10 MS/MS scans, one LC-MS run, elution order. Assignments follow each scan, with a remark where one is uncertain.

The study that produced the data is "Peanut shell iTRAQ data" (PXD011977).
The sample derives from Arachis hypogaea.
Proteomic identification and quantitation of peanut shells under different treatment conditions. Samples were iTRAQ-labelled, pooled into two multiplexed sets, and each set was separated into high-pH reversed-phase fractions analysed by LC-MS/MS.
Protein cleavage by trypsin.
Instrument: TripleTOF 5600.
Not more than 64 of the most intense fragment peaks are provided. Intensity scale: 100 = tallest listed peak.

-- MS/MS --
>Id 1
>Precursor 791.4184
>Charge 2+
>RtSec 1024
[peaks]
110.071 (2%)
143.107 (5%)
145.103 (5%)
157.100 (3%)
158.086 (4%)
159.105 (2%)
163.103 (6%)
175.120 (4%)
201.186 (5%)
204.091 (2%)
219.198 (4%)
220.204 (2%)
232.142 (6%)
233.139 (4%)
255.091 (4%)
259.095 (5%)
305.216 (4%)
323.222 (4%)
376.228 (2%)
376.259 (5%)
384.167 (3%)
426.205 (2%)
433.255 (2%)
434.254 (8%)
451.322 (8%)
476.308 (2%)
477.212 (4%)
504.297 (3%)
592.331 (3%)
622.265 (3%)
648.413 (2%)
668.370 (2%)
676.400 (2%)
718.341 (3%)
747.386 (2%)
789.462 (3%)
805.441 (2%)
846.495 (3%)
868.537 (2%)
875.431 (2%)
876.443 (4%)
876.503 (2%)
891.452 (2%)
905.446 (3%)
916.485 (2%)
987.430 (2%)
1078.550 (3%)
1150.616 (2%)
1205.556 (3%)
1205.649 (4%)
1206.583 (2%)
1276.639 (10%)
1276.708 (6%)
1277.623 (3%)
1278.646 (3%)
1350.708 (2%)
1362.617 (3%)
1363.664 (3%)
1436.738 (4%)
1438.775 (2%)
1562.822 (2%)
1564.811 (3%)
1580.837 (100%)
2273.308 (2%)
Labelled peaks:
175.120 → y1
232.142 → y2
622.265 → y6
905.446 → y9
676.400 → b5
789.462 → b6
846.495 → b7
476.308 → a3
1580.837 → parent
305.216 → intact tag
Likeliest peptide: (itraq8)-AGATAIGLSGMDGR picked at isotope +1
Chance of being right: 0.70

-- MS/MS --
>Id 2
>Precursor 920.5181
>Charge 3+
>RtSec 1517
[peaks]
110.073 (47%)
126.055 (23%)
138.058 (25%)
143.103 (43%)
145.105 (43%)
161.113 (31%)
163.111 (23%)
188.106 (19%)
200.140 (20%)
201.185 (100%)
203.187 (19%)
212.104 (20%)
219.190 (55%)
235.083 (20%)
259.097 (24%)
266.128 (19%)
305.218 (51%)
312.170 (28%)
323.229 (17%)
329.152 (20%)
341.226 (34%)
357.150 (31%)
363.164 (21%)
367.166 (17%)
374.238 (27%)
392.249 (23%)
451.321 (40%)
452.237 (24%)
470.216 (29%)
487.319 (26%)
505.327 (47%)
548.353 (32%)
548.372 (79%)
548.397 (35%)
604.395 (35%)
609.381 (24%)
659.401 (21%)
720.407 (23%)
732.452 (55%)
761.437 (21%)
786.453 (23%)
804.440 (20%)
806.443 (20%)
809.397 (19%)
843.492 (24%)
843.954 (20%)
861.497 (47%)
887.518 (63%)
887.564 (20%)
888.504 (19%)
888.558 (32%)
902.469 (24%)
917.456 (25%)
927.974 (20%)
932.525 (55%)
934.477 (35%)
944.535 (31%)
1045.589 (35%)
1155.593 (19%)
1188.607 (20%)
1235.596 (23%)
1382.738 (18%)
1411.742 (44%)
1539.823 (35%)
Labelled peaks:
451.321 → y1
548.372 → y2
887.518 → y5
392.249 → b1
505.327 → b2
604.395 → b3
732.452 → b4
861.497 → b5
932.525 → b6
1411.742 → b10
1539.823 → b11
843.954 → b12^2+
659.401 → y3-17
487.319 → b2-18
843.492 → b5-18
927.974 → b14-18^2+
363.164 → int(QFS)
110.073 → immonium H
Likeliest peptide: (itraq8)-SLVQEALNN(deam)HQFSVPNQPK(itraq8)
Chance of being right: 0.40
Next best: (itraq8)-SLVQEALN(deam)NHQFSVPNQPK(itraq8) (0.35); (itraq8)-SLVQEALNNHQFSVPNQPK(itraq8) picked at isotope +1 (0.10)
The extra dalton could be deamidation or an isotope peak.

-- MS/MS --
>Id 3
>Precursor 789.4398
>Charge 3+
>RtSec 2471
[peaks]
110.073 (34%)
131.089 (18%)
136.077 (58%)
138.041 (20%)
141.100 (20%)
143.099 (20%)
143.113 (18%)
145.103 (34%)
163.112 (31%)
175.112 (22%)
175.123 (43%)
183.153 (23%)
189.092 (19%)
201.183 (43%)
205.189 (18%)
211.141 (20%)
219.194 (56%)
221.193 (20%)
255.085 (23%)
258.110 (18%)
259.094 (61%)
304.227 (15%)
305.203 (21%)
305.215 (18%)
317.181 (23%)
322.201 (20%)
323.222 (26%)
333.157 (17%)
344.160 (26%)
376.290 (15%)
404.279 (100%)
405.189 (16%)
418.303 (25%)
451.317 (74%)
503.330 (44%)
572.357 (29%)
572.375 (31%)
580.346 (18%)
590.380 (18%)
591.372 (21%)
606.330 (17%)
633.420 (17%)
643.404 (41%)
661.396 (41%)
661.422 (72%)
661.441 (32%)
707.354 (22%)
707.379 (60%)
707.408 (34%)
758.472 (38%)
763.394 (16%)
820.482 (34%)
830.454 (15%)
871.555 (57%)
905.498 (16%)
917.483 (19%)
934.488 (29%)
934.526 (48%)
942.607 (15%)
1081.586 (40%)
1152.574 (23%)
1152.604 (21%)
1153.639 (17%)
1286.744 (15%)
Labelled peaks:
707.379 → y6
820.482 → y7
934.526 → y8
1081.586 → y9
1152.604 → y10
404.279 → b1
590.380 → b3
661.422 → b4
758.472 → b5
871.555 → b6
942.607 → b7
917.483 → y8-17
572.375 → b3-18
643.404 → b4-18
376.290 → a1
633.420 → a4
333.157 → int(AFN)
136.077 → immonium Y
305.215 → intact tag
Likeliest peptide: (itraq8)-VVSAPIASGQAFNIGNYVVR
Chance of being right: 0.99
Theoretical neutral mass: 2365.3061 Da; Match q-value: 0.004; Cleavage: one end was not made by the enzyme

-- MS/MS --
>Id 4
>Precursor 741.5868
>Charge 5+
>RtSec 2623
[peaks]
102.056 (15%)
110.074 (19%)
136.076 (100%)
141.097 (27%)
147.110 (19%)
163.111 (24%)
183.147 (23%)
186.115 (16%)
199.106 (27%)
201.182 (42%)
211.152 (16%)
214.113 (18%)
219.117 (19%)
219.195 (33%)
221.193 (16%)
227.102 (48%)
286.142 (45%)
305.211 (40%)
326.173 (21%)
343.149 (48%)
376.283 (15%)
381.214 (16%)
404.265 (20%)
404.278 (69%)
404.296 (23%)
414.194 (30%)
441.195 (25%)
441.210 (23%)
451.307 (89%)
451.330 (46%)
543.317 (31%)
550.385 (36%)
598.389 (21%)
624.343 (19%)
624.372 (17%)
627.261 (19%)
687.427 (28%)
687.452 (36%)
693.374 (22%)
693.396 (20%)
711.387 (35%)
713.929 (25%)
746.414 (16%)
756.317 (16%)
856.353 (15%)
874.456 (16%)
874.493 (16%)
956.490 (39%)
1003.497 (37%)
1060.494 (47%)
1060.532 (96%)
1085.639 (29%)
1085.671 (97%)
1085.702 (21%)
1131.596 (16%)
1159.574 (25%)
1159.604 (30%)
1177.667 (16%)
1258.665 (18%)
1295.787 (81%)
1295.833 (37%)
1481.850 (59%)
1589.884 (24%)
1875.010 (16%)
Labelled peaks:
550.385 → y2
687.452 → y3
1085.671 → y7
1295.787 → y9
713.929 → y10^2+
1589.884 → y11
1875.010 → y14
404.278 → b1
624.372 → b3
711.387 → b4
874.456 → b5
1003.497 → b6
1060.532 → b7
1159.604 → b8
1258.665 → b9
693.396 → b4-18
376.283 → a1
1131.596 → a8
326.173 → int(PEV)
441.195 → int(VEDP)
102.056 → immonium E
110.074 → immonium H
136.076 → immonium Y
305.211 → intact tag
Likeliest peptide: (itraq8)-VYGSYEGVVEDPEVDAVYMPLPTSLHVK(itraq8) picked at isotope +2
Chance of being right: 0.99
Theoretical neutral mass: 3700.9160 Da; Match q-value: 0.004

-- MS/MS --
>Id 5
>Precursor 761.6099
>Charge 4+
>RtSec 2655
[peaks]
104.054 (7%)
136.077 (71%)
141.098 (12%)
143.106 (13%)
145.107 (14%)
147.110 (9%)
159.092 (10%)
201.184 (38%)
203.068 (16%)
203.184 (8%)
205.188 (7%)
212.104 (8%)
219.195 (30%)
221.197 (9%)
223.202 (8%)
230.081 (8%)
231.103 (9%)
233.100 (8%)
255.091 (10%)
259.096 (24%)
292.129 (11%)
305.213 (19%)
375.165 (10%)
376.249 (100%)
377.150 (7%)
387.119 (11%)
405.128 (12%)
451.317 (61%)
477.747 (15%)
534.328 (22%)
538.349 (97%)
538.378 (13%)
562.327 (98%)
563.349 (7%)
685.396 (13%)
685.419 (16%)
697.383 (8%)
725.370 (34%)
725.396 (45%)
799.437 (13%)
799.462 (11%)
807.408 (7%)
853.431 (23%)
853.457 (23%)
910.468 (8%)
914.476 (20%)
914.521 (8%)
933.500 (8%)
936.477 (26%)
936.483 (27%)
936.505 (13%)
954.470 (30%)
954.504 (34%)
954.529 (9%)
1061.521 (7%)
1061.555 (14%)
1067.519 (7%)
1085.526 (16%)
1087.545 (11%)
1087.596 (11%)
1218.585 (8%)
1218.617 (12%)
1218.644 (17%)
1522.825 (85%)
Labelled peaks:
451.317 → y1
538.349 → y2
685.419 → y3
799.462 → y4
914.476 → y5
1061.555 → y6
376.249 → b1
562.327 → b2
725.396 → b3
853.457 → b4
954.504 → b5
1085.526 → b6
936.483 → b5-18
1067.519 → b6-18
534.328 → a2
203.068 → int(SD)
292.129 → int(YQ)
405.128 → int(SDSD)
104.054 → immonium M
136.077 → immonium Y
159.092 → immonium W
305.213 → intact tag
Likeliest peptide: (itraq8)-AWYQTMVSDSDYTEFDNFSK(itraq8) picked at isotope +1
Chance of being right: 0.99
Theoretical neutral mass: 3041.4214 Da; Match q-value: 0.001

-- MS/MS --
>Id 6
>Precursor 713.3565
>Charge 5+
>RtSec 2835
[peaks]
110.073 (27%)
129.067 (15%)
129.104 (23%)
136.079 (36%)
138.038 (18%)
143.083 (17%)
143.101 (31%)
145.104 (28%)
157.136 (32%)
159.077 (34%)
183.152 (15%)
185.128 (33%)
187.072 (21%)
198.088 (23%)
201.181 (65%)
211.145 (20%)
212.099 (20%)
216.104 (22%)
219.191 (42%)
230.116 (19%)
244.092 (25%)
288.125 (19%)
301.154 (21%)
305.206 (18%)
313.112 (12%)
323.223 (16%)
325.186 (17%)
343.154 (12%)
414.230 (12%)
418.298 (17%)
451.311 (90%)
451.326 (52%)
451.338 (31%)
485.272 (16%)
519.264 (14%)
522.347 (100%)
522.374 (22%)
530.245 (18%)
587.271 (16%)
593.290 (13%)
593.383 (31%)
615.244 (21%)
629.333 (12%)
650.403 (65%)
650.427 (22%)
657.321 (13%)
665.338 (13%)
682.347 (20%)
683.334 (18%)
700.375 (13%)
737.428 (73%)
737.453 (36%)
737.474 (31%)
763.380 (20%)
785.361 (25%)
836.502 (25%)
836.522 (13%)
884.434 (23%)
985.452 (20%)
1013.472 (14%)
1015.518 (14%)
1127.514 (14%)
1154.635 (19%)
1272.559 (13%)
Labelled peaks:
451.326 → y1
522.347 → y2
593.383 → y3
650.403 → y4
737.453 → y5
836.522 → y6
185.128 → b2
414.230 → b5
485.272 → b6
700.375 → b8
1015.518 → b11
325.186 → b4-18
682.347 → b8-18
683.334 → b8-17
157.136 → a2
230.116 → int(ASA)
244.092 → int(GAD)
110.073 → immonium H
Likeliest peptide: LASAAANTVTDAAEAVGHAGYEVGADASGVVSGAAK(itraq8)
Chance of being right: 0.90
Theoretical neutral mass: 3561.7854 Da; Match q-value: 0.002

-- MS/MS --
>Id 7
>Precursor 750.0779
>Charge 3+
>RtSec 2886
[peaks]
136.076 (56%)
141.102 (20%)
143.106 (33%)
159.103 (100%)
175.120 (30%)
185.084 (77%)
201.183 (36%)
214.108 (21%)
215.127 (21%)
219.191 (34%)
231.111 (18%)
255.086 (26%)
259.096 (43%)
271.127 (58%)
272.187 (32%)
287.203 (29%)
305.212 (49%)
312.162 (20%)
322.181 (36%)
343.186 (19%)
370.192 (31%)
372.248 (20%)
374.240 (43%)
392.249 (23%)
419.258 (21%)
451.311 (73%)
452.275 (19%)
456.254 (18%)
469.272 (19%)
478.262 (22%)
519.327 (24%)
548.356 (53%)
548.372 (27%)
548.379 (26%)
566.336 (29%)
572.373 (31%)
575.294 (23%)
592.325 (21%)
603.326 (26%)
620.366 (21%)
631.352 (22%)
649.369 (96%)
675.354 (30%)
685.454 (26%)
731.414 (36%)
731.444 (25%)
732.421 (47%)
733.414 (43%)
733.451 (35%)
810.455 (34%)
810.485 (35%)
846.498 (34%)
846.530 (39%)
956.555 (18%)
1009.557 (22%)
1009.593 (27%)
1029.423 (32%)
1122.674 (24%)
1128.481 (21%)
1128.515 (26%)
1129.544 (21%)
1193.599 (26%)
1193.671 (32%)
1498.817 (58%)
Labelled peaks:
451.311 → y1
566.336 → y2
810.455 → y4
392.249 → b1
733.451 → b4
846.530 → b5
1009.593 → b6
1122.674 → b7
136.076 → immonium Y
305.212 → intact tag
Likeliest peptide: (itraq8)-SILDLYLGEEPFDK(itraq8) picked at isotope +1
Chance of being right: 0.99
Theoretical neutral mass: 2246.2296 Da; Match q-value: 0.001

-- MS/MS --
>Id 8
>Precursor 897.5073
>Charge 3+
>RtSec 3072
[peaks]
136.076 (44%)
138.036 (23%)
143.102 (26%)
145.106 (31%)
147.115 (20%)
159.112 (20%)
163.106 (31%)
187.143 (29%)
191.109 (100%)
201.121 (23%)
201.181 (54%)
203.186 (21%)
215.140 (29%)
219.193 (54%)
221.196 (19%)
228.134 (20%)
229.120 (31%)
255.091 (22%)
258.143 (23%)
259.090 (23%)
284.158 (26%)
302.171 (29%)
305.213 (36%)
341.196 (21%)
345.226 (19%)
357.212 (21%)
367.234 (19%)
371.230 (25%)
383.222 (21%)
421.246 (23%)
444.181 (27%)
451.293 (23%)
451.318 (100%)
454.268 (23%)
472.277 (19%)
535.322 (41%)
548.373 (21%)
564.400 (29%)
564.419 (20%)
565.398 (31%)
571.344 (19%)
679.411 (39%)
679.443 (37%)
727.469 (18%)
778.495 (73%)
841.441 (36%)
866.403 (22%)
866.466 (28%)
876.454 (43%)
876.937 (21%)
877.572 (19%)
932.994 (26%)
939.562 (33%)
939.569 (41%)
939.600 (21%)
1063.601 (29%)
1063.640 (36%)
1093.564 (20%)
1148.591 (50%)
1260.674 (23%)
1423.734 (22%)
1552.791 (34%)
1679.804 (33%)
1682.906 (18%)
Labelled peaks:
451.318 → y1
564.400 → y2
778.495 → y4
877.572 → y5
1063.640 → y7
215.140 → b2
302.171 → b3
472.277 → b5
571.344 → b6
284.158 → b3-18
383.222 → b4-18
454.268 → b5-18
187.143 → a2
258.143 → int(SVA)
357.212 → int(SVAV)
371.230 → int(LSVA)
305.213 → intact tag
Likeliest peptide: TLSVAVINESGDINTIADVVDLK(itraq8)
Chance of being right: 0.90
Theoretical neutral mass: 2689.4692 Da; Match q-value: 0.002

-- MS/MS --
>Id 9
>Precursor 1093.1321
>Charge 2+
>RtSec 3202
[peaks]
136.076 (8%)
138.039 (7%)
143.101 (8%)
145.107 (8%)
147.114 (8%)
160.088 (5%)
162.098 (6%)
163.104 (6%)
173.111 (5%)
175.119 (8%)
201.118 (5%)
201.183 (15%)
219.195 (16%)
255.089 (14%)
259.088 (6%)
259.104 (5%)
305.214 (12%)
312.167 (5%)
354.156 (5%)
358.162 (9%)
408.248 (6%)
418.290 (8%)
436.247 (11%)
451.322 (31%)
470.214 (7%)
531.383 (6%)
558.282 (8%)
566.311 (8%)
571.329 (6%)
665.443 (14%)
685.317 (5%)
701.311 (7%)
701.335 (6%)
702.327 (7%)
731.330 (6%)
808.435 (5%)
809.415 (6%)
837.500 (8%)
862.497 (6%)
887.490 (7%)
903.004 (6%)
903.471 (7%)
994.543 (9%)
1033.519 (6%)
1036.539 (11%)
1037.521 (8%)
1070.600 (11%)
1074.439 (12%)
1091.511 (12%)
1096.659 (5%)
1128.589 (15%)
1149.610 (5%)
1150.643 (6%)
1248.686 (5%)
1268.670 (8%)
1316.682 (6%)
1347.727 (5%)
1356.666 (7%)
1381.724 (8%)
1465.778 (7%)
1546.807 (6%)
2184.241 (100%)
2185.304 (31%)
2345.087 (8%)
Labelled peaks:
451.322 → y1
665.443 → y3
837.500 → y5
436.247 → b1
1036.539 → b7
1149.610 → b8
1248.686 → b9
1347.727 → b10
2184.241 → parent
305.214 → intact tag
Likeliest peptide: (itraq8)-MLGSDIDLVVGDITK(itraq8) picked at isotope +1
Chance of being right: 0.80

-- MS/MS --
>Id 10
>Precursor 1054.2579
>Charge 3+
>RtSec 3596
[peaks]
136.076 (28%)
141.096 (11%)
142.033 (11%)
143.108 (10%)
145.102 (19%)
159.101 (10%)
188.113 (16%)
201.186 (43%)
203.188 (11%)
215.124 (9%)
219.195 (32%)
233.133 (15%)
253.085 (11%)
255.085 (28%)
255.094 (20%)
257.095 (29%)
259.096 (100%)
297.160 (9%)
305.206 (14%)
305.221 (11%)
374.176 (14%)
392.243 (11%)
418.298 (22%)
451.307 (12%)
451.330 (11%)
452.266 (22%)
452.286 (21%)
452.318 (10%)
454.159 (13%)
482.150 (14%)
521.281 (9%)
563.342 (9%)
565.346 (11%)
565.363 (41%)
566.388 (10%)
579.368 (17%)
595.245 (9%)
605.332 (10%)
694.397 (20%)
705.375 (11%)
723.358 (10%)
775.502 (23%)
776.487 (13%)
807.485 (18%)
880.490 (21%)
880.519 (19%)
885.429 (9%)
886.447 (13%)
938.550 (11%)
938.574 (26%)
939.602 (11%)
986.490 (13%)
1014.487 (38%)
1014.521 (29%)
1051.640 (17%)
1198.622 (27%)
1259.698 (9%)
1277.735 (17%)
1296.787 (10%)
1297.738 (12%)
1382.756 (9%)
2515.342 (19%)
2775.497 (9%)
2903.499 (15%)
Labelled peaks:
579.368 → y2
694.397 → y3
807.485 → y4
452.286 → b1
565.363 → b2
775.502 → b4
938.574 → b5
1051.640 → b6
136.076 → immonium Y
Likeliest peptide: (itraq8)-FLPIYLSTGILQNDPFEVLDQK(itraq8) picked at isotope +2
Chance of being right: 0.50
Next best: (itraq8)-FLPIYLSTGILQN(deam)DPFEVLDQK(itraq8) picked at isotope +1 (0.30); (itraq8)-FLPIYLSTGILQ(deam)NDPFEVLDQK(itraq8) picked at isotope +1 (0.05)
The extra dalton could be deamidation or an isotope peak.